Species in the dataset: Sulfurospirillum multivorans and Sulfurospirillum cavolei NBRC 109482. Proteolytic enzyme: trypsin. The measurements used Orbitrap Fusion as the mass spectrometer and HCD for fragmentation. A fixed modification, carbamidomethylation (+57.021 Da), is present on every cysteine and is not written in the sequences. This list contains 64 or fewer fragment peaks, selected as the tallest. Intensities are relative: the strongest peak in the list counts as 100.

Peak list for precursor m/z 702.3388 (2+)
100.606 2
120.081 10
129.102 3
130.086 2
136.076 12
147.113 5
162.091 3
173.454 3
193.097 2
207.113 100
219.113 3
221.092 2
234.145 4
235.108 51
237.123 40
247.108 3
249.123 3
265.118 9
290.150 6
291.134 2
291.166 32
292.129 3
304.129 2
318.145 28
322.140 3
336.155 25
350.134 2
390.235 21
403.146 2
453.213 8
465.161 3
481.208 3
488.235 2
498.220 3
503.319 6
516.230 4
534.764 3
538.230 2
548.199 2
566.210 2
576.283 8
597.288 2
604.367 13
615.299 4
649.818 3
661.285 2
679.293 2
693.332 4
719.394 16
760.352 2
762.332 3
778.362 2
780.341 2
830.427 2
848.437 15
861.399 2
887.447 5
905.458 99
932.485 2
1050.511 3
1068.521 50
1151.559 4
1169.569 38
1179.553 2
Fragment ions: 120.081 = immonium F; 129.102 = y1-18; 130.086 = y1-17; 136.076 = immonium Y; 147.113 = y1; 193.097 = int. YG-28; 207.113 = a2; 221.092 = int. YG; 234.145 = y2; 235.108 = b2; 237.123 = int. TY-28; 247.108 = int. TY-18; 249.123 = int. FT; 265.118 = int. TY; 291.166 = y3; 304.129 = int. TYG-18; 318.145 = b3-18; 322.140 = int. TYG; 336.155 = b3; 350.134 = int. YGE; 390.235 = y4; 403.146 = int. GEDT; 465.161 = int. YGED; 481.208 = b4-18; 503.319 = y5; 534.764 = y10^2+; 538.230 = b5-18; 576.283 = y11-18^2+; 604.367 = y6; 649.818 = y12-18^2+; 693.332 = prec-18^2+; 719.394 = y7; 830.427 = y8-18; 848.437 = y8; 887.447 = y9-18; 905.458 = y9; 1050.511 = y10-18; 1068.521 = y10; 1151.559 = y11-18; 1169.569 = y11
Suggested sequence: SFTYGEDTLVGSK (prob. 99%)
Chemical formula: C62H94N14O23; Calculated monoisotopic mass: 1402.6616 Da; Mass error: +1.0 ppm; Explained intensity: 90%; Neutral mass: 1402.663 Da; Order taken from the database: S1-F2